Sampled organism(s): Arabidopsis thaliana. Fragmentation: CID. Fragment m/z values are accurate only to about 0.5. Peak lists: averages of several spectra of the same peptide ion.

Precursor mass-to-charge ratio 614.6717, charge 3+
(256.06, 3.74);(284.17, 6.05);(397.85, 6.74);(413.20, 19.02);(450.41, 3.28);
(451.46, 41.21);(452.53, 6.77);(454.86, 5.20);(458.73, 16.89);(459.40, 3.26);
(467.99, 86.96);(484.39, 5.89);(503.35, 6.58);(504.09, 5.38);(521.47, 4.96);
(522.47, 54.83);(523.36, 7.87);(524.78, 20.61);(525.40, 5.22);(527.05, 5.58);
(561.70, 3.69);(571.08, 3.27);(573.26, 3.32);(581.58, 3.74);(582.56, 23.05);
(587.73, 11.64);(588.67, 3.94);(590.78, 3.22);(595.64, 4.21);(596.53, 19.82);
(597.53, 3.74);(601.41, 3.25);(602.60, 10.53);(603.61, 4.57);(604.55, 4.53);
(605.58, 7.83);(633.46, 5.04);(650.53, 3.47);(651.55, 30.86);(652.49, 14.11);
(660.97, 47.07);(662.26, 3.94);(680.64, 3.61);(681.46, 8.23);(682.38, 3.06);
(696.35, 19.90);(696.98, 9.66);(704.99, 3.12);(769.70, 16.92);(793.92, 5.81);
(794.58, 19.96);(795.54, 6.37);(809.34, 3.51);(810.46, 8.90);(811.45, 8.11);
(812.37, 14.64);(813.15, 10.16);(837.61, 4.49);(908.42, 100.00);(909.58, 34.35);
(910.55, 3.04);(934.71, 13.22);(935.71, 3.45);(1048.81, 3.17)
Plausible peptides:
- (+304.21)-DNFLNPWEAK(+304.21) - 99%
Formula: C71[13C]14H128N20[15N]2O23 | Cleavages seen: 7 of 9
Peaks accounted for: 451.46 y1; 452.53 y1 isotope; 454.86 b5++; 467.99 y5++; 503.35 b6++; 522.47 y2; 523.36 y2 isotope; 524.78 y6++; 581.58 y7++; 587.73 b7-H2O++; 596.53 b7++; 633.46 y3-H2O; 651.55 y3; 652.49 y3 isotope; 660.97 b8++; 681.46 b3; 682.38 b3 isotope; 696.35 b9++; 794.58 b4; 795.54 b4 isotope; 837.61 y4; 934.71 y5; 935.71 y5 isotope; 1048.81 y6